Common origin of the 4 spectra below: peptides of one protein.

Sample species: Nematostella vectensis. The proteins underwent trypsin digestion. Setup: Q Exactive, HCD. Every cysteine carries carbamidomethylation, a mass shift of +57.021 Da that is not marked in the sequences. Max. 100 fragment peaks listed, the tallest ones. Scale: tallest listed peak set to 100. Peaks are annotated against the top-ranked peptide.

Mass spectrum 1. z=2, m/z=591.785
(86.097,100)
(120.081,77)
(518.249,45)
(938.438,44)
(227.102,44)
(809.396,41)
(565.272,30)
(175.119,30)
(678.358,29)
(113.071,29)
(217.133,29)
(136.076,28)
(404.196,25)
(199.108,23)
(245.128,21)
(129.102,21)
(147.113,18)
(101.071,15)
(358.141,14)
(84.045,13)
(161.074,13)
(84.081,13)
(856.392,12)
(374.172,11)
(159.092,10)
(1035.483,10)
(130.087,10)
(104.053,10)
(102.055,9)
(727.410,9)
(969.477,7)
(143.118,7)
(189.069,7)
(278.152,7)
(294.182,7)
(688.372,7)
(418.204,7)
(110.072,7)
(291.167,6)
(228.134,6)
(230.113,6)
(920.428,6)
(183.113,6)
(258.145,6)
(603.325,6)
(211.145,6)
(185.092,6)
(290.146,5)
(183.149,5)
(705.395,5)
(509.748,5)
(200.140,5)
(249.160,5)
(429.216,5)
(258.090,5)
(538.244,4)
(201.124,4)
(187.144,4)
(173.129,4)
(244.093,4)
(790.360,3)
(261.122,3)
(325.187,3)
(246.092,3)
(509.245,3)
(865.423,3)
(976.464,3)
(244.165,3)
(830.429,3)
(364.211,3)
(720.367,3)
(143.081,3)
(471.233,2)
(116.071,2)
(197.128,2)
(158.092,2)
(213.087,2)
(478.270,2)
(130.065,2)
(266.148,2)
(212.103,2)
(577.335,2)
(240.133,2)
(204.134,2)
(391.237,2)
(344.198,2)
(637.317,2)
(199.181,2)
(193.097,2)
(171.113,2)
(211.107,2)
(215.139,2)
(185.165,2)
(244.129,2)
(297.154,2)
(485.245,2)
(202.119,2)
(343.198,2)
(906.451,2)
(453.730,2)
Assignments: y1 = 175.12 | y2 = 290.15 | y3 = 418.20 | y4 = 565.27 | y5 = 678.36 | y6 = 809.40 | y7 = 938.44 | y8 = 1035.48 | y8 2+ = 518.25 | b2 = 245.13 | b3 = 374.17 | y1-NH3 = 158.09 | y7-H2O = 920.43 | y8-H2O 2+ = 509.25 | a2 = 217.13 | int. PE-CO = 199.11 | int. PE = 227.10 | int. QD = 244.09 | int. PEM = 358.14 | Imm-E-H2O = 84.05 | Imm-L/I = 86.10 | Imm-Q = 101.07 | Imm-E = 102.06 | Imm-M = 104.05 | Imm-F = 120.08
Match: FPEMLFQDR
Match confidence: 0.99

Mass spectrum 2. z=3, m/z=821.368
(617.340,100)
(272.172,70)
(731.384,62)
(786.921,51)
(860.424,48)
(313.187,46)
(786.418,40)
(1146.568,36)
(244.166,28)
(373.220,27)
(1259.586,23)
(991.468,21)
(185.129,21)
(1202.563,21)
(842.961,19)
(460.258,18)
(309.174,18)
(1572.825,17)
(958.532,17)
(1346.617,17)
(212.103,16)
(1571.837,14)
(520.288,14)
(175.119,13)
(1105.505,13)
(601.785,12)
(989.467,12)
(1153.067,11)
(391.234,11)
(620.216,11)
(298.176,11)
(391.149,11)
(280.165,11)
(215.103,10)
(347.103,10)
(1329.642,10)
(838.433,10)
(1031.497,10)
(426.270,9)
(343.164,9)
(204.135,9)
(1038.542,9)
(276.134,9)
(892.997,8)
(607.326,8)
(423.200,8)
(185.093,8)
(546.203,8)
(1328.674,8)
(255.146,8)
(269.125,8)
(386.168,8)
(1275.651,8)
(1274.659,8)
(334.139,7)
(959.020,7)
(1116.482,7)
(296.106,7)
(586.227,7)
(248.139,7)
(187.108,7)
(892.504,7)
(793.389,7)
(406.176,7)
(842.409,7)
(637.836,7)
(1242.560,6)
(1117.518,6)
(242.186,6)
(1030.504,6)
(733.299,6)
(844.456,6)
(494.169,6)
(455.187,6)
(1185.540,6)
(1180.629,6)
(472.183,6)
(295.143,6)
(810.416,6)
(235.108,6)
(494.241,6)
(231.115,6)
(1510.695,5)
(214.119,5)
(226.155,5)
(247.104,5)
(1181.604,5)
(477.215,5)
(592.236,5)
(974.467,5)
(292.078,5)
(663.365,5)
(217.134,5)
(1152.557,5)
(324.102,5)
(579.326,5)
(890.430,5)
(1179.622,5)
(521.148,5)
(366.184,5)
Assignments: y1 = 175.12 | y2 = 272.17 | y3 = 373.22 | y4 = 520.29 | y5 = 617.34 | y5 2+ = 309.17 | y6 = 731.38 | y7 = 860.42 | y8 = 991.47 | y9 = 1105.51 | y10 = 1202.56 | y10 2+ = 601.79 | y11 = 1259.59 | y12 = 1346.62 | b2 = 185.13 | b3 = 313.19 | b4 = 460.26 | b5 = 607.33 | b7 = 793.39 | b9 = 1116.48 | y2-NH3 = 255.15 | y7-H2O = 842.41 | y10-NH3 = 1185.54 | y11-NH3 = 1242.56 | a5 = 579.33 | int. PN = 212.10 | int. QF-CO = 248.14 | int. GPN = 269.13 | int. QF = 276.13 | int. FF = 295.14 | int. CY-CO = 296.11 | int. CY = 324.10 | int. FGE = 334.14 | int. GEC = 347.10 | int. QFF = 423.20 | int. PNME = 472.18 | int. FGEC = 494.17 | int. PNMEN = 586.23
Match: AIQFFGECYSGPNMENPFTPR
Match confidence: 0.99

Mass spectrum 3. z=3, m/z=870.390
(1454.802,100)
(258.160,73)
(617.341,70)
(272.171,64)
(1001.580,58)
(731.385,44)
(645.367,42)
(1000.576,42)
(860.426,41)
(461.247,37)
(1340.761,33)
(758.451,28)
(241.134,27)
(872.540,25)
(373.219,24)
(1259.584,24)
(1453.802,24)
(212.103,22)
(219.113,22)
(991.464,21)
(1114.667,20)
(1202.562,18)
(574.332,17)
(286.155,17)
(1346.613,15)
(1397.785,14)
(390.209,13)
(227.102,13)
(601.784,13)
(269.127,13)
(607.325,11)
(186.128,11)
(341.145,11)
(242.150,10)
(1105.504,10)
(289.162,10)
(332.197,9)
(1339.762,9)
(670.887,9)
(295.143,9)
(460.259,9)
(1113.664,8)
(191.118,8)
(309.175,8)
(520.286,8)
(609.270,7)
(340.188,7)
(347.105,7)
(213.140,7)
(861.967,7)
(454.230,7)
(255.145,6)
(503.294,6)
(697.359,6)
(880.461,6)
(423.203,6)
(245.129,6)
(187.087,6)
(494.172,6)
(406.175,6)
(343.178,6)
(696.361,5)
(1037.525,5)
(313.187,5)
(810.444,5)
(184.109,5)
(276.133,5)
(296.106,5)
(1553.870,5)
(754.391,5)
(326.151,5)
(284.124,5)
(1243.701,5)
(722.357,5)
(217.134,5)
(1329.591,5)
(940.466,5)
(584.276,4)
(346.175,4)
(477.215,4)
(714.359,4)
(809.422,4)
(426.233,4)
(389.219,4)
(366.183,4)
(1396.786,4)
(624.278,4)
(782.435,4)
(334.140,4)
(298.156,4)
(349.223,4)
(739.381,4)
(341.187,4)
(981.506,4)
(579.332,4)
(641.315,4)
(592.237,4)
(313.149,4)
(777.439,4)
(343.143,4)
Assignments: y2 = 272.17 | y3 = 373.22 | y4 = 520.29 | y5 = 617.34 | y5 2+ = 309.18 | y6 = 731.39 | y7 = 860.43 | y8 = 991.46 | y9 = 1105.50 | y10 = 1202.56 | y10 2+ = 601.78 | y11 = 1259.58 | y12 = 1346.61 | b2 = 219.11 | b3 = 332.20 | b4 = 460.26 | b5 = 607.33 | b6 = 754.39 | b8 = 940.47 | y2-NH3 = 255.15 | y6-NH3 = 714.36 | y12-NH3 = 1329.59 | a2 = 191.12 | a5 = 579.33 | int. GPN = 269.13 | int. AIQ = 313.19 | int. FGE = 334.14 | int. ENP = 341.15 | int. PNM = 343.14 | int. PFT = 346.18 | int. GEC = 347.11 | int. IQF = 389.22 | int. QFF = 423.20 | int. FGEC = 494.17
Match: FAIQFFGECYSGPNMENPFTPR
Match confidence: 0.99

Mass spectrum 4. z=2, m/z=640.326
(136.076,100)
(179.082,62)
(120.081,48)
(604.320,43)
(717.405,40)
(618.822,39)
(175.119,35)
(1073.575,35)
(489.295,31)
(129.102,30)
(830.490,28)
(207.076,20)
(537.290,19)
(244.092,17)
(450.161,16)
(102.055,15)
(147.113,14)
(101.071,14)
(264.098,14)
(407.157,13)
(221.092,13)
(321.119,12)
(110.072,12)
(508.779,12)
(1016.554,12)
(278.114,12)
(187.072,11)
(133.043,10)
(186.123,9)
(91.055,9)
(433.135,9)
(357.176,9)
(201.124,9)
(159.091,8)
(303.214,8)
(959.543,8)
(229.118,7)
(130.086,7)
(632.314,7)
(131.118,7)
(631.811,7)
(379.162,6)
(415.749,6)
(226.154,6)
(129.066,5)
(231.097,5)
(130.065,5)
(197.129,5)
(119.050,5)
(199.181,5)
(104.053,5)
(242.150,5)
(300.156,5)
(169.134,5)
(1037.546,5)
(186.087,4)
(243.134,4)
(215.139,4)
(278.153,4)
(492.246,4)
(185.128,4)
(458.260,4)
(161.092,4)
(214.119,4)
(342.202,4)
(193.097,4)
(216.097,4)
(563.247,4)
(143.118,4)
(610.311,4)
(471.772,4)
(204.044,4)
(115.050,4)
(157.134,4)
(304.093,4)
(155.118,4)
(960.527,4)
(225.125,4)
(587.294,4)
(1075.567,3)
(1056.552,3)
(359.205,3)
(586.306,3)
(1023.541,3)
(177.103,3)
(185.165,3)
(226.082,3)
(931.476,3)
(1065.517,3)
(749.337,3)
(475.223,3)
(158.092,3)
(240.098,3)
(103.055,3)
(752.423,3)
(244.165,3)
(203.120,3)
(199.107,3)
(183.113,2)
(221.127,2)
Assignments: y1 = 175.12 | y2 = 303.21 | y3 = 489.30 | y4 = 604.32 | y5 = 717.41 | y5 2+ = 359.21 | y6 = 830.49 | y6 2+ = 415.75 | y8 = 1016.55 | y8 2+ = 508.78 | y9 = 1073.58 | y9 2+ = 537.29 | b1 = 207.08 | b2 = 264.10 | b3 = 321.12 | b4 = 450.16 | b5 = 563.25 | y1-NH3 = 158.09 | y4-H2O = 586.31 | y4-NH3 = 587.29 | y9-NH3 = 1056.55 | a1 = 179.08 | precursor-NH3 2+ = 631.81 | int. GG = 115.05 | int. GE = 187.07 | int. ID-CO = 201.12 | int. EL-CO = 215.14 | int. EL-H2O = 225.13 | int. GGE-H2O = 226.08 | int. ID = 229.12 | int. EL = 243.13 | int. GGE = 244.09 | int. GEL = 300.16 | int. LID = 342.20 | int. GGEL = 357.18 | Imm-E = 102.06 | Imm-Y = 136.08 | Imm-W = 159.09 | precursor-NH3 2+ iso1 = 632.31
Match: (carb)-YGGELIDWKR
Match confidence: 0.85

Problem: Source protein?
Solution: Lysozyme (NEMVEDRAFT_v1g242983, A7S5E7).

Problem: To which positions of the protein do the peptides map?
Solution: FPEMLFQDR (66-74), YGGELIDWKR (81-90), FAIQFFGECYSGPNMENPFTPR (114-135), AIQFFGECYSGPNMENPFTPR (115-135).

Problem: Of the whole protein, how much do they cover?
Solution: 22% of the sequence (41 out of 187 residues).